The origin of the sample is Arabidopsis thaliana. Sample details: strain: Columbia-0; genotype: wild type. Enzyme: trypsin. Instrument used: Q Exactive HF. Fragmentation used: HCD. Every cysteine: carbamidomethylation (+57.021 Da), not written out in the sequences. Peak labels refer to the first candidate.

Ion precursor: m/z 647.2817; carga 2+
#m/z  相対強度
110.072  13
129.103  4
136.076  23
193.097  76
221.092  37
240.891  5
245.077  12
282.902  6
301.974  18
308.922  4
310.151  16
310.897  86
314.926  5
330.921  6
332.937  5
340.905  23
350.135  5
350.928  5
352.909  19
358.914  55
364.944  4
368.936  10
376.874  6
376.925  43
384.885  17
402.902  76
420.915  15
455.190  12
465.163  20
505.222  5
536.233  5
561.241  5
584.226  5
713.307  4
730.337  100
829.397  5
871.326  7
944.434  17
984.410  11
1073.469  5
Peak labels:
730.337 → y6
193.097 → a2
221.092 → b2
136.076 → imm. Y
465.163 → b4
944.434 → y8
455.190 → int. PQND
350.135 → b3
505.222 → y4
829.397 → y7
1073.469 → y9
129.103 → y1-H2O
713.307 → y6-NH3
Top hit: GYEDVPQNDEK
Confidence: high, 99%
Monoisotopic mass: 1292.5521 Da; Intensity explained: 40%; Precursor neutral mass: 1292.549 Da; Stretches of unproven order: G1-Y2, P6-Q7, N8-K11